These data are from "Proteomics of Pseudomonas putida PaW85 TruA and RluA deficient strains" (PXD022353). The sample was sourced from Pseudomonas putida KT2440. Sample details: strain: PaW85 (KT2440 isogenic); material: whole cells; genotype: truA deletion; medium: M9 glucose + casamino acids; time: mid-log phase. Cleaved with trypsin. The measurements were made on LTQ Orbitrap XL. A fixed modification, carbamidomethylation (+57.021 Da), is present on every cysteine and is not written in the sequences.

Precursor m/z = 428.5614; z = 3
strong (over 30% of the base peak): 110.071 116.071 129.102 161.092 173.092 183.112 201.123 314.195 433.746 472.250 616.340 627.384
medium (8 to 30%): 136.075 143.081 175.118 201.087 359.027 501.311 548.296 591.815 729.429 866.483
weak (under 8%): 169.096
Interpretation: TSTQHIDVVQR
Probability: 99%
Also possible: none found
Molecular formula: C53H90N18O19 | Precursor error: -0.5 ppm | Cleavages seen: 7 of 10 | Source protein: Methlytransferase, UbiE/COQ5 family (PP_1987, Q88LE6) | Protein's organism: Pseudomonas putida | Precursor neutral mass: 1282.662 Da
Fragment matches: H immonium (110.071); a2 (161.092); y1 (175.118); y7^2+ (433.746); y4 (501.311); y9^2+ (548.296); y10^2+ (591.815); y5 (616.340); y6 (729.429); y7 (866.483)